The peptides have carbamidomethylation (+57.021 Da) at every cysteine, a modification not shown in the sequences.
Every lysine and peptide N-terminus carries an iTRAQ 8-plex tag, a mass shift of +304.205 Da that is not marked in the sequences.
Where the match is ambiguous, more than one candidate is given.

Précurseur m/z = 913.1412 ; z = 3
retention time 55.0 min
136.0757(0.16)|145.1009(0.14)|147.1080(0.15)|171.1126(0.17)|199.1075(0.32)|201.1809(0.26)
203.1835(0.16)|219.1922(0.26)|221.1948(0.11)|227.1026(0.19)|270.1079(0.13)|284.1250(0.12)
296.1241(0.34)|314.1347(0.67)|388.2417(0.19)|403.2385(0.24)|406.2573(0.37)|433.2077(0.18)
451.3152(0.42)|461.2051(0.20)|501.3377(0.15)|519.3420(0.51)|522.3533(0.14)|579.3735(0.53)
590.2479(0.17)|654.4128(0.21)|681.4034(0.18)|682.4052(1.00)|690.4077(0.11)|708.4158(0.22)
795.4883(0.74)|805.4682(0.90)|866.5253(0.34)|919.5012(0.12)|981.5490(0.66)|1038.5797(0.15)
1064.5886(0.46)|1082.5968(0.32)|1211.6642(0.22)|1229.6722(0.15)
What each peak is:
- b(3), 682.4052
- y(5), 805.4682
- b(4), 795.4883
- int(PTD), 314.1347
- b(6), 981.5490
- y(3), 579.3735
- b(2), 519.3420
- b(7)-H2O, 1064.5886
- y(1), 451.3152
- b(1), 406.2573
- int(PTD-H2O), 296.1241
- b(5), 866.5253
- int(PT), 199.1075
- b(7), 1082.5968
- y(5)++, 403.2385
- y(4), 708.4158
- b(8)-H2O, 1211.6642
- a(3), 654.4128
- int(PE), 227.1026
- int(PT-CO), 171.1126
- immonium Y, 136.0757
- b(8), 1229.6722
- y(2), 522.3533
- int(PEG), 284.1250
- y(4)-H2O, 690.4077
Best candidate: TLYLADTFPTDFENPEGAK (99%)
PTMs: only the fixed ones; Error: -3.3 ppm; Backbone bonds with an ion: 13 of 18; Measured neutral mass: 2736.402 Da; Residues the ladder does not order: P9-N14

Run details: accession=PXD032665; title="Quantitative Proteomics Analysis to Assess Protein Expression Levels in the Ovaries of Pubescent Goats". The analysed material came from Capra hircus. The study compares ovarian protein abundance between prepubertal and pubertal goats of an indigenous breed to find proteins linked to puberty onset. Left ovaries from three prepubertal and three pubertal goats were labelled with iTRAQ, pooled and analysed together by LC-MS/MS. The sample: strain: Anhui white goat; material: ovary; itraq mix: prepubertal and pubertal ovaries. The digestion used trypsin. What were the spectra measured on? Q Exactive HF.